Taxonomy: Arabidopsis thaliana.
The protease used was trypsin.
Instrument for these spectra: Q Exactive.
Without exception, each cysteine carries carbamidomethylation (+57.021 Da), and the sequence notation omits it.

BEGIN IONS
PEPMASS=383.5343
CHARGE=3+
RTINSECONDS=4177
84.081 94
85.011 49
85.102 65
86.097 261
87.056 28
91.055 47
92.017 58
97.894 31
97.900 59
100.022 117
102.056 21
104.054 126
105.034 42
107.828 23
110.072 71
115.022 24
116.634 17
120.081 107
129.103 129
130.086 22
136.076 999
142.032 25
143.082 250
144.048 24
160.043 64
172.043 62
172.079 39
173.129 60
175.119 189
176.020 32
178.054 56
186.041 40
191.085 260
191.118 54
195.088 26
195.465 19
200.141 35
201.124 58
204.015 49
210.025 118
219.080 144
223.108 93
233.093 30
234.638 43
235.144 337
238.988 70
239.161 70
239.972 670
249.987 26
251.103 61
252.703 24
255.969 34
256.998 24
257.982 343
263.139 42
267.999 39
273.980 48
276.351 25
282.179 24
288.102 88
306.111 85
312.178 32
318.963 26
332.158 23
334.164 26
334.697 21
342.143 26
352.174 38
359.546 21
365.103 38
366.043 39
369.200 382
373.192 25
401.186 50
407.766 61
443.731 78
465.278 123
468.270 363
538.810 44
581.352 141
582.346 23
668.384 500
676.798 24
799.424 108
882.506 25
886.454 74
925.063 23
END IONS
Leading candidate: VYSMSLVGHR
Confidence: secure, 99%
Mods: none; Molecular formula: C50H81N15O14S; Calculated monoisotopic mass: 1147.5808 Da; Precursor mass error: +0.2 ppm; Intensity explained: 56%; Cleavages seen: 8 of 9; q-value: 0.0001
Ions assigned: 175.119: y1, 312.178: y2, 369.200: y3, 468.270: y4, 234.638: y4++, 581.352: y5, 668.384: y6, 334.697: y6++, 799.424: y7, 886.454: y8, 443.731: y8++, 263.139: b2, 352.174: y3-NH3, 332.158: b3-H2O, 235.144: a2, 173.129: internal SL-CO, 191.085: internal SM-CO, 195.088: internal GH, 201.124: internal SL, 219.080: internal SM, 223.108: internal YS-CO, 233.093: internal YS-H2O, 251.103: internal YS, 288.102: internal SMS-H2O, 306.111: internal SMS, 86.097: imm L/I, 104.054: imm M, 110.072: imm H, 136.076: imm Y